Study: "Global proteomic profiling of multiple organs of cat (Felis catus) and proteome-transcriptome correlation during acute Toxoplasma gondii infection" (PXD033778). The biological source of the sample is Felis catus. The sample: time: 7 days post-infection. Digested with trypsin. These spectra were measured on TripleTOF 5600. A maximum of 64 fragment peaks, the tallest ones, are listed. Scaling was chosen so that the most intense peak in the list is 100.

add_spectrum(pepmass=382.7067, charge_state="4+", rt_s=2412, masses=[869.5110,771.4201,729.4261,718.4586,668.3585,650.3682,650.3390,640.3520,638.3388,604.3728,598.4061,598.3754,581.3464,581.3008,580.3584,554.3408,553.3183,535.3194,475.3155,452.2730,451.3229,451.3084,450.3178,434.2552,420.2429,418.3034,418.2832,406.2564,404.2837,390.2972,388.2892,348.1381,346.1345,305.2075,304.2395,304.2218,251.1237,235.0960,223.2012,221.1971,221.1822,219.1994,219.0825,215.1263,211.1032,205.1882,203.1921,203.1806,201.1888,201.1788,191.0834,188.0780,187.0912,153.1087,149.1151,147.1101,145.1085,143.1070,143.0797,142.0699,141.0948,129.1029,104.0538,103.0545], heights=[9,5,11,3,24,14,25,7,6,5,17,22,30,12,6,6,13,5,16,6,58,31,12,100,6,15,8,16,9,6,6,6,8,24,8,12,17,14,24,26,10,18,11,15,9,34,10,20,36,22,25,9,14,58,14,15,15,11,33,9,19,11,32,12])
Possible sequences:
- (itraq8)-EFSMMFK(itraq8), 98%
Modifications: an iTRAQ 8-plex tag on the N-terminus and an iTRAQ 8-plex tag on K7; Theoretical neutral mass: 1526.8087 Da; Precursor error: -7.2 ppm; Backbone bonds with an ion: 5 of 6; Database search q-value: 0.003; Source protein: Spectrin alpha, non-erythrocytic 1 (SPTAN1, A0ABI8AFI9); Protein positions: 2353-2359; Precursor neutral mass: 1526.798 Da
Peak labels: 104.0538 -> imm M; 406.2564 -> a1; 434.2552 -> b1; 451.3229 -> y1; 553.3183 -> a2; 598.3754 -> y2; 640.3520 -> a3; 650.3390 -> b3-H2O; 668.3585 -> b3; 729.4261 -> y3